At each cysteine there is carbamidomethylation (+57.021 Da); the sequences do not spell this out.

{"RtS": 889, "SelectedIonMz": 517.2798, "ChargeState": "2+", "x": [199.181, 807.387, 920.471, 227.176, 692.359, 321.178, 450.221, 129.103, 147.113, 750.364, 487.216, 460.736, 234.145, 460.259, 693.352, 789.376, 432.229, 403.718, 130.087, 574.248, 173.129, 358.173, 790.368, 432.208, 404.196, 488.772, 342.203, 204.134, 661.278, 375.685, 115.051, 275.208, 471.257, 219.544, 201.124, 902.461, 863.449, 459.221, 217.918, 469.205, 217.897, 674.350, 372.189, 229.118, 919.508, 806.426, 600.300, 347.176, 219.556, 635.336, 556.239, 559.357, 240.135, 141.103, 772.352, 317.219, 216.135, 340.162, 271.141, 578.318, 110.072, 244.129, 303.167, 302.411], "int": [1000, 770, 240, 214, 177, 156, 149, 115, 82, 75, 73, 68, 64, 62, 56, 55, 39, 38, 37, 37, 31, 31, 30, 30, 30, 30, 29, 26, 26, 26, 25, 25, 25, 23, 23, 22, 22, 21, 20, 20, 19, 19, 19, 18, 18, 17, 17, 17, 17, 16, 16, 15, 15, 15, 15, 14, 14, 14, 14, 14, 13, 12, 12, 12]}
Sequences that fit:
#1 LLDK[GG]ESSK, secure
Chemical formula: C43H76N12O17 | Protein: E3 ubiquitin-protein ligase RNF123 (RNF123, Q5XPI4) | Species: Homo sapiens | Residues the ladder does not order: none
Peak assignments:
- 199.181: a2
- 807.387: y6
- 920.471: y7
- 227.176: b2
- 692.359: y5
- 321.178: y3
- 450.221: y4
- 129.103: y1-H2O
- 147.113: y1
- 487.216: internal DK[GG]E
- 460.736: y7^2
- 234.145: y2
- 789.376: y6-H2O
- 130.087: y1-NH3
- 574.248: internal DK[GG]ES
- 358.173: internal DK[GG]
- 432.208: y4-H2O
- 404.196: y6^2
- 342.203: b3
- 471.257: internal LDK[GG]
- 201.124: internal LD-CO
- 902.461: y7-H2O
- 459.221: internal K[GG]ES
- 469.205: internal DK[GG]E-H2O
- 674.350: y5-H2O
- 372.189: internal K[GG]E
- 229.118: internal LD
- 600.300: internal LDK[GG]E
- 216.135: y2-H2O
- 303.167: y3-H2O

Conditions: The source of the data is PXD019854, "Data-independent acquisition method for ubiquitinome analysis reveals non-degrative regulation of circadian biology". This one is from Homo sapiens. Conditions of this sample: strain: U2OS; material: cells; treatment: MG132 (proteasome inhibitor); dose: 10 µM; time: 4 h; medium: DMEM with 10% fetal bovine serum; extract: diGly (K-ε-GG) antibody enrichment; fraction: pool P1. Protein digestion was performed with trypsin. Spectra were recorded on Q Exactive using HCD fragmentation.